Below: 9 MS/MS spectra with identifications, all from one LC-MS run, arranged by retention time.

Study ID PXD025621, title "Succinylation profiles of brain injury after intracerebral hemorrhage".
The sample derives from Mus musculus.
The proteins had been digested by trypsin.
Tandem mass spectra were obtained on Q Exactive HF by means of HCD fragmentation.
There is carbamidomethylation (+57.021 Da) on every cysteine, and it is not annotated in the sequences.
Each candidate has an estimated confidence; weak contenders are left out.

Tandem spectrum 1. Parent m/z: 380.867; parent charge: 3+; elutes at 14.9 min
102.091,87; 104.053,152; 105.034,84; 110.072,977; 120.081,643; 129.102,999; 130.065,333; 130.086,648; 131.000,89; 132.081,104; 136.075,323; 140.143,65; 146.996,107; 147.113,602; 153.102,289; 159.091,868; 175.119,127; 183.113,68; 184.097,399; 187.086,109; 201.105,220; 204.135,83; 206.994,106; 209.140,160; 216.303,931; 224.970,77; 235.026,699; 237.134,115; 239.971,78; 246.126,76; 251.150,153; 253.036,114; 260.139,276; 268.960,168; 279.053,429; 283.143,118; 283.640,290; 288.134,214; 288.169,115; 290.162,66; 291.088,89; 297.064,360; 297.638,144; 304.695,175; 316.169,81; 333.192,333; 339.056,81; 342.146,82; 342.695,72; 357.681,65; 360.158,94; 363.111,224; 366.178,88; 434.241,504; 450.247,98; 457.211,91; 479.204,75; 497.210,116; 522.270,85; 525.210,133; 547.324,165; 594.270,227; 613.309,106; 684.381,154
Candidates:
  PMK[+100.0160]HITWK: 90%
Intensity explained: 42%
Bonds covered: 6 of 7
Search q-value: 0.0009
Peak assignments:
y_1 +K	147.113
y_2 +W	333.192
y_3 +T	434.241
y_4 +I	547.324
y_5 +H	684.381
y_5++	342.695
y_7++ +MK[+100.0160]	522.270
b_3 +PMK[+100.0160]	457.211
b_4 +H	594.270
b_4++	297.638
y_1-H2O	129.102
y_1-NH3	130.086
y_2-NH3	316.169
a_2	201.105
immonium M	104.053
immonium H	110.072
immonium W	159.091

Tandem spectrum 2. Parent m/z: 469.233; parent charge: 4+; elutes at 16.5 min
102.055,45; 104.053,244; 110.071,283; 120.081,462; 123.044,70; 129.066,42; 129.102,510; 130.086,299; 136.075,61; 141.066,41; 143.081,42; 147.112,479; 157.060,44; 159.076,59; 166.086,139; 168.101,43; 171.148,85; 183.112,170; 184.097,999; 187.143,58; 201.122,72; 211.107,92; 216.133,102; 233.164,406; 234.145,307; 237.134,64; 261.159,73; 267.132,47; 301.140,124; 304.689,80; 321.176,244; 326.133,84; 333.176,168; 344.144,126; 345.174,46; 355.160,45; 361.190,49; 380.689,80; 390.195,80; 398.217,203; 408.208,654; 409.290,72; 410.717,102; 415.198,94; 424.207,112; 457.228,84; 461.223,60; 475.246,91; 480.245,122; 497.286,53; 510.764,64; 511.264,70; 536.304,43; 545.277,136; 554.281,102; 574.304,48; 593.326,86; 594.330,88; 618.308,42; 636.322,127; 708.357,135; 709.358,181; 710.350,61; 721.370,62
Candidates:
  FIHVSHLN[+0.9840]ASMK[+100.0160]SSSK: 90%
Intensity explained: 57%
Bonds covered: 12 of 15
Peak assignments:
y_1 +K	147.112
y_2 +S	234.145
y_3 +S	321.176
y_4 +S	408.208
y_5 +K[+100.0160]	636.322
b_2 +FI	261.159
b_3 +H	398.217
b_4 +V	497.286
b_6 +SH	721.370
b_6++	361.190
b_8++ +LN[+0.9840]	475.246
b_9++ +A	510.764
b_10++ +S	554.281
y_1-H2O	129.102
y_1-NH3	130.086
y_2-H2O	216.133
y_4-H2O	390.195
y_5-H2O	618.308
b_10-H2O++	545.277
a_2	233.164
internal AS-H2O	141.066
internal AS	159.076
internal HV	237.134
internal HVSH	461.223
immonium M	104.053
immonium H	110.071
immonium F	120.081
b_9++ isotope	511.264

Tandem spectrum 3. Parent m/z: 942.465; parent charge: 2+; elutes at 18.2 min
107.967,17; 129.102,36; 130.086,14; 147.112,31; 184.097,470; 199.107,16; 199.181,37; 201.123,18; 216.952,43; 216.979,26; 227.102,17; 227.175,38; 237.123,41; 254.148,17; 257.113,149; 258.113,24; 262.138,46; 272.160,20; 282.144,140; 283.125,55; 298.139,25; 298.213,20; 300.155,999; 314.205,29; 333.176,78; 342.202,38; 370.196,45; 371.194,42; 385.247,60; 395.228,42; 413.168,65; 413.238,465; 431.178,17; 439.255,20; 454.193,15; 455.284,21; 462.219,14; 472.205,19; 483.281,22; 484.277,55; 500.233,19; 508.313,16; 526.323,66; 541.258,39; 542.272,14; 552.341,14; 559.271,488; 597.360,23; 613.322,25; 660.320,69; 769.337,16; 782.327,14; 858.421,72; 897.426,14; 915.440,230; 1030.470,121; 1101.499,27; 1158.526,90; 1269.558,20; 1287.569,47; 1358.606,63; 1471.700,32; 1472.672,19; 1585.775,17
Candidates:
  AK[+100.0160]IIAEGAN[+0.9840]GPTTPEADK: 90%
Intensity explained: 77%
Bonds covered: 15 of 17
Peak assignments:
y_1 +K	147.112
y_2 +D	262.138
y_3 +A	333.176
y_4 +E	462.219
y_5 +P	559.271
y_6 +T	660.320
y_8 +PT	858.421
y_9 +G	915.440
y_10 +N[+0.9840]	1030.470
y_11 +A	1101.499
y_12 +G	1158.526
y_13 +E	1287.569
y_14 +A	1358.606
y_15 +I	1471.700
b_2 +AK[+100.0160]	300.155
b_3 +I	413.238
b_4 +I	526.323
b_5 +A	597.360
y_1-H2O	129.102
y_1-NH3	130.086
y_5-H2O	541.258
y_9-H2O	897.426
y_13-H2O	1269.558
b_2-H2O	282.144
b_2-NH3	283.125
b_3-H2O	395.228
b_4-H2O	508.313
a_2	272.160
a_3	385.247
internal PT	199.107
internal II-CO	199.181
internal PE	227.102
internal II	227.175
internal PEA	298.139
internal IIA	298.213
internal K[+100.0160]I-CO	314.205
internal K[+100.0160]I	342.202
internal IAEG	371.194
internal PEAD	413.168
internal K[+100.0160]II	455.284

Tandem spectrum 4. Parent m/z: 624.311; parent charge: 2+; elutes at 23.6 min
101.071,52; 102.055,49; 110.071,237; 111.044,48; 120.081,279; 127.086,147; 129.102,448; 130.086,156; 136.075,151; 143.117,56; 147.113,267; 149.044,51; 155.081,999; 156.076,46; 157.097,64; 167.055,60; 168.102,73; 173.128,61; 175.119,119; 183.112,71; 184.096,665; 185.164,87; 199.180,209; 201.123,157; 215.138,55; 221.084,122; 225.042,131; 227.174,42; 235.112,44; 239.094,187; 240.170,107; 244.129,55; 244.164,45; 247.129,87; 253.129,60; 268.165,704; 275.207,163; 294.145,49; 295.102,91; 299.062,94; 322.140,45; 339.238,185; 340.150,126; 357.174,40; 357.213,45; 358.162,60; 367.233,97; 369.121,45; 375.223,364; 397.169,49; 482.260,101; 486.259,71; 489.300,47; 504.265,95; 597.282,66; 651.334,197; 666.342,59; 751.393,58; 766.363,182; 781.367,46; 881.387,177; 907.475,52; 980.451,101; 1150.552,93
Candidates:
  PGLVDDFEK[+100.0160]K: 90%
Intensity explained: 57%
Bonds covered: 9 of 9
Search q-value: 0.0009
Peak assignments:
y_1 +K	147.113
y_2 +K[+100.0160]	375.223
y_3 +E	504.265
y_4 +F	651.334
y_5 +D	766.363
y_6 +D	881.387
y_7 +V	980.451
y_9 +GL	1150.552
b_2 +PG	155.081
b_3 +L	268.165
b_4 +V	367.233
b_5 +D	482.260
b_6 +D	597.282
y_1-H2O	129.102
y_1-NH3	130.086
y_2-H2O	357.213
y_3-H2O	486.259
a_2	127.086
a_3	240.170
a_4	339.238
internal EK[+100.0160]-H2O	340.150
internal EK[+100.0160]	358.162
immonium E	102.055
immonium F	120.081

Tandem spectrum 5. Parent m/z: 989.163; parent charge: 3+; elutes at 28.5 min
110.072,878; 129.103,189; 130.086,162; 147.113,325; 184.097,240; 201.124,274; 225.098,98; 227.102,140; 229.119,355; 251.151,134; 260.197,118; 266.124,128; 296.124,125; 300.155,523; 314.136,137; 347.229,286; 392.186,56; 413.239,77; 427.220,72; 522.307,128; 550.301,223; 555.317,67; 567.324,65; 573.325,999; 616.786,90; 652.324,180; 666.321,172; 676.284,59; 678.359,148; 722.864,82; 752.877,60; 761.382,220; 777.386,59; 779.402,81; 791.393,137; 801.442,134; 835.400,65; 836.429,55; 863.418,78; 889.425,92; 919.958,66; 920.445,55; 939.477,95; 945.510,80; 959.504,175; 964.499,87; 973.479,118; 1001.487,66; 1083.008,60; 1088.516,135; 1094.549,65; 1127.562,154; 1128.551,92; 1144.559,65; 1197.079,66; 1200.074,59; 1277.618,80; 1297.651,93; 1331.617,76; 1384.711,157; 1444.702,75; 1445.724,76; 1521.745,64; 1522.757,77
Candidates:
  DLALHQTGHN[+0.9840]SGVIHSGIYYK[+100.0160]PESLK: 90%
Intensity explained: 85%
Bonds covered: 22 of 25
Peak assignments:
y_1 +K	147.113
y_2 +L	260.197
y_3 +S	347.229
y_5 +PE	573.325
y_6 +K[+100.0160]	801.442
y_7 +Y	964.499
y_8 +Y	1127.562
y_10 +GI	1297.651
y_11 +S	1384.711
y_12 +H	1521.745
y_12++	761.382
y_16++	939.477
y_20++	1144.559
b_2 +DL	229.119
b_3 +A	300.155
b_4 +L	413.239
b_5 +H	550.301
b_6 +Q	678.359
b_7 +T	779.402
b_8 +G	836.429
b_9 +H	973.479
b_10 +N[+0.9840]	1088.516
b_12++ +SG	616.786
b_13 +V	1331.617
b_13++	666.321
b_14 +I	1444.702
b_14++	722.864
b_15++ +H	791.393
b_17++ +SG	863.418
b_18++ +I	919.958
b_19++ +Y	1001.487
b_20++ +Y	1083.008
b_21++ +K[+100.0160]	1197.079
y_1-H2O	129.103
y_1-NH3	130.086
y_5-H2O	555.317
y_12-NH3++	752.877
y_21-NH3++	1200.074
a_2	201.124
a_5	522.307
internal HS	225.098
internal PE	227.102
internal LH	251.151
internal HQ	266.124
internal PES-H2O	296.124
internal PES	314.136
internal PESL	427.220
immonium H	110.072
y_12 isotope	1522.757

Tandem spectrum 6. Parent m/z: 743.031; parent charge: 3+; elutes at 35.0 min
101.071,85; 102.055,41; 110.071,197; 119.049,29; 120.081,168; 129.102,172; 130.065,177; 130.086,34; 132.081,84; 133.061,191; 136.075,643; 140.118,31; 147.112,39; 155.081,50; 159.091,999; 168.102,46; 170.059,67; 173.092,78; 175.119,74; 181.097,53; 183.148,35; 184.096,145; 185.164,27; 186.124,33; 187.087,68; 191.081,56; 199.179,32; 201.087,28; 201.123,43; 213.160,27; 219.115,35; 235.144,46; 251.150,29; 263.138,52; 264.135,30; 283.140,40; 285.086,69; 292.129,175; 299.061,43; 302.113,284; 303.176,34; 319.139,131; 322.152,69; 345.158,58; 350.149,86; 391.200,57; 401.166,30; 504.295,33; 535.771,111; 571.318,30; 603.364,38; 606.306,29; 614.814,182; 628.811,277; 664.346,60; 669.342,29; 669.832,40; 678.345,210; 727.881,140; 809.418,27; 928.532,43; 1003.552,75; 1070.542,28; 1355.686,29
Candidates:
  GPVHLVHSENWVVYQYWN: 99%
Intensity explained: 65%
Bonds covered: 10 of 17
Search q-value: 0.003
Peak assignments:
y_1 +N	133.061
y_2 +W	319.139
b_2 +GP	155.081
b_5 +VHL	504.295
b_6 +V	603.364
b_10	1070.542
b_10++	535.771
b_11++ +W	628.811
b_12 +V	1355.686
b_12++	678.345
b_13++ +V	727.881
b_14++ +Y	809.418
y_2-NH3	302.113
b_12-H2O++	669.342
b_12-NH3++	669.832
internal LV-CO	185.164
internal LV	213.160
internal VY-CO	235.144
internal HL	251.150
internal VY	263.138
internal YQ-CO	264.135
internal YQ	292.129
internal YW-CO	322.152
internal YW	350.149
internal VYQ	391.200
immonium Q	101.071
immonium E	102.055
immonium H	110.071
immonium Y	136.075
immonium W	159.091

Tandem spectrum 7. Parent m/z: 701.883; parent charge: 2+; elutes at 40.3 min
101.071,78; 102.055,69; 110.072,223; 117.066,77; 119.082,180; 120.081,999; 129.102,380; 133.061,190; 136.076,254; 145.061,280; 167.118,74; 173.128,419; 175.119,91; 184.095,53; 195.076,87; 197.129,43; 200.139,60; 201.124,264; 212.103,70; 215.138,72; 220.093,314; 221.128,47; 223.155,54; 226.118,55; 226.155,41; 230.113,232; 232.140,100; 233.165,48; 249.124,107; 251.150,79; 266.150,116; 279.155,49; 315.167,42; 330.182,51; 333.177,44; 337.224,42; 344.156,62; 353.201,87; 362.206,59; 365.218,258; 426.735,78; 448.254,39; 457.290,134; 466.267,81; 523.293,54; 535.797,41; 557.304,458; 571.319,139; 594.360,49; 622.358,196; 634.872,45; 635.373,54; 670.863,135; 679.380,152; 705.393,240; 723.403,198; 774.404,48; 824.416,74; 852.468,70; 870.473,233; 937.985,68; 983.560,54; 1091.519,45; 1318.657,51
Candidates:
  TVPPAVTGVTFLSGG: 90%
Intensity explained: 38%
Bonds covered: 6 of 14
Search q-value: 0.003
Peak assignments:
y_2 +GG	133.061
y_3 +S	220.093
y_4 +L	333.177
b_2 +TV	201.124
b_5 +PPA	466.267
b_8 +VTG	723.403
y_4-H2O	315.167
b_5-H2O	448.254
b_8-H2O	705.393
a_2	173.128
internal PPA	266.150
internal TFL	362.206
internal VPPA	365.218
immonium F	120.081

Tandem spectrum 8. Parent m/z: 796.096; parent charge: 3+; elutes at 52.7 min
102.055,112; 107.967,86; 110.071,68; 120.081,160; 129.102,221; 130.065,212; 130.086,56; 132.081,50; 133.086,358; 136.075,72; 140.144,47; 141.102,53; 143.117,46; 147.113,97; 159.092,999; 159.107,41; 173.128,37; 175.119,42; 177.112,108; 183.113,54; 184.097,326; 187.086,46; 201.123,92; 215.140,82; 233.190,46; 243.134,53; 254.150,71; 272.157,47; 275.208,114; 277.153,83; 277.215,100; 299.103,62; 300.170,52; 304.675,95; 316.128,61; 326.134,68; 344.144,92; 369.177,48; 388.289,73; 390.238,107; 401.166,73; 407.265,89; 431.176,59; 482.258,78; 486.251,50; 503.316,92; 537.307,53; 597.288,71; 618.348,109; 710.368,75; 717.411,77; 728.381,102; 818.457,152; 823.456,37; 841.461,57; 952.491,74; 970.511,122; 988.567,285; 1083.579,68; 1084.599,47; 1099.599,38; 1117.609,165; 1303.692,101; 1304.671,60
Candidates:
  K[+100.0160]N[+0.9840]GLTLIELWEGLTVDDIKK: 90%
Intensity explained: 58%
Bonds covered: 15 of 19
Peak assignments:
y_1 +K	147.113
y_2 +K	275.208
y_3 +I	388.289
y_4 +D	503.316
y_5 +D	618.348
y_6 +V	717.411
y_7 +T	818.457
y_9 +GL	988.567
y_10 +E	1117.609
y_11 +W	1303.692
b_2 +K[+100.0160]N[+0.9840]	344.144
b_3 +G	401.166
b_6 +LTL	728.381
b_7 +I	841.461
b_8 +E	970.511
b_9 +L	1083.579
y_1-H2O	129.102
y_1-NH3	130.086
y_10-H2O	1099.599
b_2-H2O	326.134
b_5-H2O	597.288
b_6-H2O	710.368
b_7-H2O	823.456
b_8-H2O	952.491
a_1	201.123
internal LT	215.140
internal IE	243.134
internal LW	300.170
internal WE	316.128
internal TVDD	431.176
immonium E	102.055
immonium W	159.092

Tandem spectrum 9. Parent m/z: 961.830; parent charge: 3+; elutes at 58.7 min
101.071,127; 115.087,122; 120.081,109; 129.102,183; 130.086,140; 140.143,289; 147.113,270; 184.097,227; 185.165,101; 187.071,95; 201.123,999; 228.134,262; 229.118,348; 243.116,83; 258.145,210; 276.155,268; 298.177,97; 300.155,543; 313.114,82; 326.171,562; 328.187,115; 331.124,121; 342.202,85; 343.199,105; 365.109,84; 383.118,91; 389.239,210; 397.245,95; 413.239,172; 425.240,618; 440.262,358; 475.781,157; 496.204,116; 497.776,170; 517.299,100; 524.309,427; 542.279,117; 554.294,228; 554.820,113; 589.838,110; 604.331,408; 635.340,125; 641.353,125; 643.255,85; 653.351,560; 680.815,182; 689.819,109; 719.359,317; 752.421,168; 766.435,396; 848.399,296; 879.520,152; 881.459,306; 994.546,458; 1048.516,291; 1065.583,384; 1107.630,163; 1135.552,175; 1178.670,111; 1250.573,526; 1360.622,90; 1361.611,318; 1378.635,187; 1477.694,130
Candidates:
  DLPK[+100.0160]VVELLADIVQN[+0.9840]SSLEDSQIEK: 90%
Intensity explained: 79%
Bonds covered: 20 of 24
Peak assignments:
y_1 +K	147.113
y_2 +E	276.155
y_3 +I	389.239
y_4 +Q	517.299
y_5 +S	604.331
y_6 +D	719.359
y_7 +E	848.399
y_9 +SL	1048.516
y_10 +S	1135.552
y_11 +N[+0.9840]	1250.573
y_12 +Q	1378.635
y_12++	689.819
y_13 +V	1477.694
b_2 +DL	229.118
b_3 +P	326.171
b_5 +K[+100.0160]V	653.351
b_6 +V	752.421
b_7 +E	881.459
b_8 +L	994.546
b_8++	497.776
b_9 +L	1107.630
b_10 +A	1178.670
b_10++	589.838
y_1-H2O	129.102
y_1-NH3	130.086
y_2-H2O	258.145
y_12-H2O	1360.622
y_12-NH3	1361.611
y_12-H2O++	680.815
b_5-H2O	635.340
a_2	201.123
a_3	298.177
internal AD	187.071
internal VQ	228.134
internal LAD	300.155
internal QN[+0.9840]S-H2O	313.114
internal K[+100.0160]V	328.187
internal QN[+0.9840]S	331.124
internal VEL	342.202
internal LLAD	413.239
internal PK[+100.0160]V	425.240
internal PK[+100.0160]VV	524.309
internal PK[+100.0160]VVEL	766.435
immonium Q	101.071